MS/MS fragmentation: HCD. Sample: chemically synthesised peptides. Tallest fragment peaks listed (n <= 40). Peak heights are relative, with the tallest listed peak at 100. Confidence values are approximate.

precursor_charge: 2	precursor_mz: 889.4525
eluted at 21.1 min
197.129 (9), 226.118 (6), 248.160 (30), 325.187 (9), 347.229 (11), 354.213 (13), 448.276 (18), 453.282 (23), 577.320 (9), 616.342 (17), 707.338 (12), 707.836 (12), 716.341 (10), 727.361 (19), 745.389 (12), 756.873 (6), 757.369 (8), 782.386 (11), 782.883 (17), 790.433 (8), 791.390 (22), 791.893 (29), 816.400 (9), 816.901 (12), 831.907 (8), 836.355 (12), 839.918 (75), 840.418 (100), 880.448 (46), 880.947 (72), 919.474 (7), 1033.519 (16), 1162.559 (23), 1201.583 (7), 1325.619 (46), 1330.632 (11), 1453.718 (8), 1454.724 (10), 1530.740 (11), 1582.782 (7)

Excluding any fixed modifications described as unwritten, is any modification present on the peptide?
Negative.

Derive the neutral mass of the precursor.
The calculation (m/z − 1.00728) × 2 returns 1776.890 Da.

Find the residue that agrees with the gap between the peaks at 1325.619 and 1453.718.
Between the peaks lies a gap of 128.099, matching lysine (K), for which the residue mass is 128.095.

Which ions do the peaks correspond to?
248.16,y2 +TK
347.23,y3 +V
448.28,y4 +T
577.32,y5 +E
790.43,y7 +NV
919.47,y8 +E
1033.52,y9 +N
1162.56,y10 +E
1325.62,y11 +Y
1453.72,y12 +K
727.36,y12^2
791.39,y13^2 +Q
839.92,y14^2 +P
197.13,b2 +VP
325.19,b3 +Q
453.28,b4 +K
616.34,b5 +Y
745.39,b6 +E
1201.58,b10
1330.63,b11 +E
716.34,b12^2 +T
1530.74,b13 +V
816.40,b14^2 +T
782.39,y13-H2O^2
782.88,y13-NH3^2
707.34,b12-H2O^2
756.87,b13-H2O^2
757.37,b13-NH3^2
880.45,precursor-H2O^2
880.95,precursor-NH3^2
226.12,internal-PQ
354.21,internal-PQK
707.84,b12-H2O^2 M+1
791.89,y13^2 M+1
816.90,b14^2 M+1
840.42,y14^2 M+1
1454.72,y12 M+1

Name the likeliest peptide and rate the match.
VPQKYENENVETVTK
ID confidence: 99%
Also possible: n/a